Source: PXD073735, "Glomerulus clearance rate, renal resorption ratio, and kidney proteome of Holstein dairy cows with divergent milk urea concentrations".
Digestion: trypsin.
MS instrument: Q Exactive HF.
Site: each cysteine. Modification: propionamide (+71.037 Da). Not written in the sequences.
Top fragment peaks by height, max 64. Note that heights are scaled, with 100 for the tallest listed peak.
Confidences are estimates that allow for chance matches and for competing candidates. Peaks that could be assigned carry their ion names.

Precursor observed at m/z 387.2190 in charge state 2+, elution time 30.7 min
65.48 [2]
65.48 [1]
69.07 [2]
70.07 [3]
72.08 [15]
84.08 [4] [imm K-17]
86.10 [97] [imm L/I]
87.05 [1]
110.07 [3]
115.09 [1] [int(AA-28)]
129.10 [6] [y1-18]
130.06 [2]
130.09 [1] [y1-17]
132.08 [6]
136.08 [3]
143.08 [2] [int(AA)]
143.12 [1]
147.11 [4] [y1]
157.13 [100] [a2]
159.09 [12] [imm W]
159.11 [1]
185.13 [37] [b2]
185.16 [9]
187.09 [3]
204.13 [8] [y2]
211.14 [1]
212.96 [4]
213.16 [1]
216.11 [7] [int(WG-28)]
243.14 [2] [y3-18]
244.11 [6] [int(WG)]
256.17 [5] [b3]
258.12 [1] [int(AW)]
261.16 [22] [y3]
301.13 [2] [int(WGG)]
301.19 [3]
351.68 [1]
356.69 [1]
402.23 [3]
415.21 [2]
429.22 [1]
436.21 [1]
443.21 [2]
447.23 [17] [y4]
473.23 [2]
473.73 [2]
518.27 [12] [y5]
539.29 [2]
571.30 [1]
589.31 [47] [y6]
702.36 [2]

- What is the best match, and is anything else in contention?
  ALAAWGGK [99%]